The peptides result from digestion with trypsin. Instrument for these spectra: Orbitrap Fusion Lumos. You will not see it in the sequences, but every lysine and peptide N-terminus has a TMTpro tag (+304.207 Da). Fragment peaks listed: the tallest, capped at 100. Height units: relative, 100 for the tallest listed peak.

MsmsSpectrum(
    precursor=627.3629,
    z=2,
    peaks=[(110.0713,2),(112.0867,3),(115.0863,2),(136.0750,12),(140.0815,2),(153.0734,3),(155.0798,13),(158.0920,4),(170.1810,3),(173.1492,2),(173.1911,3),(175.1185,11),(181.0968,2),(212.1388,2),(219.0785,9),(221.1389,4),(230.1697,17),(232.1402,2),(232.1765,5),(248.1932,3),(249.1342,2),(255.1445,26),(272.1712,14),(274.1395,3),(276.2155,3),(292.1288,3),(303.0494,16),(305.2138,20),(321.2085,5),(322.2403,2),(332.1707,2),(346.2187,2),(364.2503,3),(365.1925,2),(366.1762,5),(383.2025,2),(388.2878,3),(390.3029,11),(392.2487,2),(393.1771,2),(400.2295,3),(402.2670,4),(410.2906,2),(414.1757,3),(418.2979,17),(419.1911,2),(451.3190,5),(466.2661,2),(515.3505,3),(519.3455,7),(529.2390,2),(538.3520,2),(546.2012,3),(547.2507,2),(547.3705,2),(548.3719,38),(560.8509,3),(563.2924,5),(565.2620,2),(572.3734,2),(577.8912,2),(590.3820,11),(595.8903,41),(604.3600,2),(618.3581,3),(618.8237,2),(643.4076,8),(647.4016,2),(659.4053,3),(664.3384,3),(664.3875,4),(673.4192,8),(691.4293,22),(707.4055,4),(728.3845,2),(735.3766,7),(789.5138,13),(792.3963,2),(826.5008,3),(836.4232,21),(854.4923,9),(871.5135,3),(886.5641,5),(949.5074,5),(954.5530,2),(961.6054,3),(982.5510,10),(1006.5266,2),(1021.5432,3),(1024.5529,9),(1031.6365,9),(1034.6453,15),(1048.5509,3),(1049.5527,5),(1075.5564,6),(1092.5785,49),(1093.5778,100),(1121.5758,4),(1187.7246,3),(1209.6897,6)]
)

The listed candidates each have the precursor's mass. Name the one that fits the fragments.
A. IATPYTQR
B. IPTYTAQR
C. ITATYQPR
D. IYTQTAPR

ITATYQPR, option C. b and y ions matched to peaks: 6 for A, 4 for B, 13 for C and 5 for D.

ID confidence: very high
Explained peaks: y1 = 175.1185 | y2 = 272.1712 | y3 = 400.2295 | y4 = 563.2924 | y5 = 664.3384 | y6 = 735.3766 | y7 = 836.4232 | b1 = 418.2979 | b2 = 519.3455 | b3 = 590.3820 | b4 = 691.4293 | b5 = 854.4923 | b6 = 982.5510 | y1-NH3 = 158.0920 | y2-NH3 = 255.1445 | y3-NH3 = 383.2025 | b3-H2O = 572.3734 | b4-H2O = 673.4192 | a1 = 390.3029 | a5 = 826.5008 | a6 = 954.5530 | prec-H2O²⁺ = 618.3581 | internal-TAT = 274.1395 | internal-TYQ = 393.1771 | Imm-R-NH3 = 112.0867 | Imm-Y = 136.0750 | intact tag = 305.2138